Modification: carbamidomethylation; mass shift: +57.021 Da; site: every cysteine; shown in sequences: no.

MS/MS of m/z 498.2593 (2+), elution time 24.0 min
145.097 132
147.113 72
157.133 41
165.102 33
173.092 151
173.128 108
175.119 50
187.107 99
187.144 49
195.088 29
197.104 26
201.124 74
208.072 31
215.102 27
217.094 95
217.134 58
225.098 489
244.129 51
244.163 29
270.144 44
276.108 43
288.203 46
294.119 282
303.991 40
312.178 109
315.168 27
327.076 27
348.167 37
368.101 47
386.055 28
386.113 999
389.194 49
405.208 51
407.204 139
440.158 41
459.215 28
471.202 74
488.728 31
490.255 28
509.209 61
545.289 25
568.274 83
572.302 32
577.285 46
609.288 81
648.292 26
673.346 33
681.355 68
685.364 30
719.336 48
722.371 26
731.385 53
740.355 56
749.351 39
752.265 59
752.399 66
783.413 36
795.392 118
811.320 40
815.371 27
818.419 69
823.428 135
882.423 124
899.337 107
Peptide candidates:
* TAAAIYSGNK	99%
Monoisotopic mass: 994.5084 Da
Mass error: -4.3 ppm
Intensity explained: 16%
Backbone bonds with an ion: 6 of 9
From protein: UDP-glucose ceramide glucosyltransferase-like 1 (UGGT2, A0AAA9RVW3)
Organism: Bos taurus
Precursor neutral mass: 994.504 Da
Peak identities: y1 (147.113) | y4 (405.208) | y5 (568.274) | y6 (681.355) | y7 (752.399) | y8 (823.428) | b2 (173.092) | b3 (244.129) | b4 (315.168) | a2 (145.097)

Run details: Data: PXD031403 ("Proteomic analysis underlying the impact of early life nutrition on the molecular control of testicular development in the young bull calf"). Species: Bos taurus. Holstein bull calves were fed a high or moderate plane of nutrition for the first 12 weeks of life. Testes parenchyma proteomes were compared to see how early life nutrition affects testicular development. Sample conditions: material: testes parenchyma. The proteins underwent trypsin digestion. MS/MS on Q Exactive, fragmentation by HCD.